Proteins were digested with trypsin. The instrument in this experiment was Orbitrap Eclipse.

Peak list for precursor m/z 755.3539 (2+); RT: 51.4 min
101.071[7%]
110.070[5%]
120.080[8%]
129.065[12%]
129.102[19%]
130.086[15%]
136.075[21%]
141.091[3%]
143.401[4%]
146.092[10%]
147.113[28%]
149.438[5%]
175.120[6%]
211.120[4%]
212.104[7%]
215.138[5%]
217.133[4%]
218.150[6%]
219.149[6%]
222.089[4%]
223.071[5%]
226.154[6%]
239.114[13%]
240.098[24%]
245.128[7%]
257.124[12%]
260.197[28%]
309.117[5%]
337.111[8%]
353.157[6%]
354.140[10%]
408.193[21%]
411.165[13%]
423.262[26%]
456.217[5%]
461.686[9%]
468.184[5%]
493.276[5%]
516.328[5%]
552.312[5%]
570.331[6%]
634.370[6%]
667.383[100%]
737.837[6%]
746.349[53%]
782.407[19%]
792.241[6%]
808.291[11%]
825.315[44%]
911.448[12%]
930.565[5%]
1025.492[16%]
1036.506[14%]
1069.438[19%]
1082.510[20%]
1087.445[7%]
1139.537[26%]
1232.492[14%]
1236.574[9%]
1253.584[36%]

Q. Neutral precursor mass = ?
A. 1508.693 Da, found by subtracting 1.00728 from the m/z and multiplying the difference by 2.

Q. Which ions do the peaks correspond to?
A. a1 101.071 | immonium F 120.080 | y1-H2O 129.102 | y1-NH3 130.086 | immonium Y 136.075 | y1 147.113 | int. PF-CO 217.133 | b2-H2O 239.114 | b2-NH3 240.098 | int. PF 245.128 | b2 257.124 | y2 260.197 | b3-H2O 353.157 | b3-NH3 354.140 | int. PFY 408.193 | b4-NH3 411.165 | y3 423.262 | b5-NH3 468.184 | y4 570.331 | y5 667.383 | p-H2O++ 746.349 | y6 782.407 | b8-H2O 825.315 | y7 911.448 | y8 1025.492 | b10-H2O 1069.438 | y9 1082.510 | b10 1087.445 | y10 1139.537 | b11-H2O 1232.492 | y11 1253.584

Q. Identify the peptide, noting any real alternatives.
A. QQNGGNEDPFYIK, probability 0.99

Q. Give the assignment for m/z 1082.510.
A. m/z 1082.510 is identified as y9, representing the last 9 residues (GNEDPFYIK), charge 1+.

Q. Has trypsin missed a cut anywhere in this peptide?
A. Count: 0.